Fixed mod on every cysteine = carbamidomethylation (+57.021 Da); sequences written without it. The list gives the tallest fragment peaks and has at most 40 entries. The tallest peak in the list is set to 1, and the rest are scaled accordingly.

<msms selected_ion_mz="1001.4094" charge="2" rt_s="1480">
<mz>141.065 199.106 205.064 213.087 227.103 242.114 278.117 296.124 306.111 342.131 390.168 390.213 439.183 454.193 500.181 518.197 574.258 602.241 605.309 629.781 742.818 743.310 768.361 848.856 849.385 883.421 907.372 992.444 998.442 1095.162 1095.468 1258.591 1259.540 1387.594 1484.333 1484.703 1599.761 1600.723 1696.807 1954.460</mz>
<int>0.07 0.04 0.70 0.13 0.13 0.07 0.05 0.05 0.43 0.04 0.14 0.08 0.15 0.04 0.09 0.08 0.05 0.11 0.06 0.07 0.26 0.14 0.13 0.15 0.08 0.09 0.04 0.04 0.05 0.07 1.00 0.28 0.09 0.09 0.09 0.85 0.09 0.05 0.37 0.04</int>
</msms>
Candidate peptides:
- M(ox)GTPDPEYPDDYSQGGTR, probability 99%
Mods: oxidation on M1
Elemental formula: C83H120N22O34S
Theoretical neutral mass: 2000.8058 Da
Bond coverage: 9 of 17
Peak identities:
141.065: b2-CH4SO
199.106: internal TP
205.064: b2
213.087: internal PD
227.103: internal PE
242.114: b3-CH4SO
278.117: a3
306.111: b3
342.131: internal DPE
390.168: internal PEY
390.213: y4
439.183: internal PDPE
454.193: b5-CH4SO
500.181: b5-H2O
518.197: b5
602.241: internal PDPEY
605.309: y6
629.781: y11++
742.818: y13++
768.361: y7
848.856: y15++
1095.468: y10
1387.594: y12

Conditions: Taxon: Homo sapiens. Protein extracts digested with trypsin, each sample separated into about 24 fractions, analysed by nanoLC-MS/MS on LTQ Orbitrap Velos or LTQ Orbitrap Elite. The protease used was trypsin. Fragmentation type: HCD.